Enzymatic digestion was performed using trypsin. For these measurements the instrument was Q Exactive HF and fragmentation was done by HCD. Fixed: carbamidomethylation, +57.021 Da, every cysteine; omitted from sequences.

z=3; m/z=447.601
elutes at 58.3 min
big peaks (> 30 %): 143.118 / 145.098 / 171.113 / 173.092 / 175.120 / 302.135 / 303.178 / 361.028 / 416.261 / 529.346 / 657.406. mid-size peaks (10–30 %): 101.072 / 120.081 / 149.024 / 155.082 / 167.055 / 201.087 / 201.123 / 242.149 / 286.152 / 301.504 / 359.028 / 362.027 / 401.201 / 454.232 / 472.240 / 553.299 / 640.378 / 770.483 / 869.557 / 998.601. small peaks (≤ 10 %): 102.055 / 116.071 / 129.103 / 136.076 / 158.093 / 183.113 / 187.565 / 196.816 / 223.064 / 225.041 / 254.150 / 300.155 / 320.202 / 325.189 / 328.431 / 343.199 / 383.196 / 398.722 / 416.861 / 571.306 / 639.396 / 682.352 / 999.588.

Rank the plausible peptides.
AVTAEVLQLIQR
Confidence: 99%

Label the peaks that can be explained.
{"101.07": "immonium Q", "102.06": "immonium E", "143.12": "a2", "145.10": "internal TA-CO", "155.08": "internal TA-H2O", "158.09": "y1-NH3", "171.11": "b2", "173.09": "internal TA", "175.12": "y1", "183.11": "internal VT-H2O", "201.09": "internal AE", "201.12": "internal VT", "242.15": "internal LQ", "254.15": "b3-H2O", "286.15": "y2-NH3", "300.16": "internal AEV", "302.14": "internal TAE", "303.18": "y2", "325.19": "b4-H2O", "343.20": "b4", "401.20": "internal VTAE", "416.26": "y3", "454.23": "b5-H2O", "472.24": "b5", "529.35": "y4", "553.30": "b6-H2O", "571.31": "b6", "640.38": "y5-NH3", "657.41": "y5", "770.48": "y6", "869.56": "y7", "998.60": "y8"}

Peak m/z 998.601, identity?
m/z 998.601 is labelled y8, which refers to the last 8 residues (EVLQLIQR), charge 1+.

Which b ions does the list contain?
b2, b4, b5 and b6.

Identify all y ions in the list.
y1, y2, y3, y4, y5, y6, y7 and y8.